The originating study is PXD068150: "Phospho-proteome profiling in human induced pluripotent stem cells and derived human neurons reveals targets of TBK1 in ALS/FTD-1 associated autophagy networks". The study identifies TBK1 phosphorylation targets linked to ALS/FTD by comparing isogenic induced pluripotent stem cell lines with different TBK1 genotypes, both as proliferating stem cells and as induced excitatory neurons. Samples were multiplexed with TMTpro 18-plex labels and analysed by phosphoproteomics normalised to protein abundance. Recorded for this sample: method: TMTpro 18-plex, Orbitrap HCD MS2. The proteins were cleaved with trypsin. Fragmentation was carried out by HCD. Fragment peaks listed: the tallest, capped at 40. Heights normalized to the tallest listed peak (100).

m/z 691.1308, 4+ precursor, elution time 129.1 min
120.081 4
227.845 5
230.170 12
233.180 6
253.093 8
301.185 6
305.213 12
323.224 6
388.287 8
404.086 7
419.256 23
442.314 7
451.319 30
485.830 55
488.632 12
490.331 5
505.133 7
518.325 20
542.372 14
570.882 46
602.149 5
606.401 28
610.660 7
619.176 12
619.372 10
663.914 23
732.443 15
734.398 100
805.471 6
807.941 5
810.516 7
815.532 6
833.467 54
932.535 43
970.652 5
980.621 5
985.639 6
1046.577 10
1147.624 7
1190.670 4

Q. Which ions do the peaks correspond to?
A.
451.319 y1
442.314 y2^2+
970.652 y3
485.830 y3^2+
542.372 y4^2+
570.882 y5^2+
606.401 y6^2+
663.914 y7^2+
732.443 y8^2+
488.632 y8^3+
807.941 y9^2+
610.660 y11^3+
419.256 b1
518.325 b2
619.372 b3
734.398 b4
833.467 b5
932.535 b6
1046.577 b7
1147.624 b8
490.331 a2
805.471 a5
253.093 int. HD
404.086 int. C(+47.98)HD
505.133 int. TC(+47.98)HD
305.213 intact tag

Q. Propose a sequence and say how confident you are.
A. (+304.21)-NVTDVVNTC(+47.98)HDAGISK(+304.21)K(+304.21) (90%)

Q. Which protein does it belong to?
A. RNA-splicing ligase RtcB homolog (RTCB, Q9Y3I0), residues 477 to 493.